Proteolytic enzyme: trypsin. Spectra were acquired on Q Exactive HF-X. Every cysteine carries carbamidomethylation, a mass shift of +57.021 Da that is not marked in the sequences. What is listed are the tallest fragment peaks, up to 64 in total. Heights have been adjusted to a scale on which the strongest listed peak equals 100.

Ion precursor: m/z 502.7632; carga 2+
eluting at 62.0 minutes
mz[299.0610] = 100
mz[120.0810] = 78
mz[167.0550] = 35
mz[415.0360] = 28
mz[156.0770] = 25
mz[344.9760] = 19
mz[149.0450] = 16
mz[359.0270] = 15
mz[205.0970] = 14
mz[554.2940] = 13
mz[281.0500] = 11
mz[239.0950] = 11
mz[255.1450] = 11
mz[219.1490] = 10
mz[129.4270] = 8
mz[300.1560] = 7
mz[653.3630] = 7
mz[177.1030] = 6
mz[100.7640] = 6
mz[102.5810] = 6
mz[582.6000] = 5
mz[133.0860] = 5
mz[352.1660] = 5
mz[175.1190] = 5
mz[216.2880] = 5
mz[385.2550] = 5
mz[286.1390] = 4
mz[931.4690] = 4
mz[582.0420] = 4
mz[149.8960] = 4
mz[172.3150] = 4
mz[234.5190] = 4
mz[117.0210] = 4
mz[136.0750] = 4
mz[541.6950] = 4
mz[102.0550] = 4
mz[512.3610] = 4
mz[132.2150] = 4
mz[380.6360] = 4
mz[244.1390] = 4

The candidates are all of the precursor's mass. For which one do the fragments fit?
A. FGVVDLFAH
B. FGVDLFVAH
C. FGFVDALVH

FGFVDALVH, listed as C. Per candidate, the matched b and y ions number 3 for A, 2 for B and 6 for C.

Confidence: confident
Fragment assignments: 120.0810 (imm. F), 156.0770 (y1), 177.1030 (a2), 205.0970 (b2), 255.1450 (y2), 286.1390 (int. VDA), 300.1560 (int. DAL), 352.1660 (b3), 554.2940 (y5), 653.3630 (y6)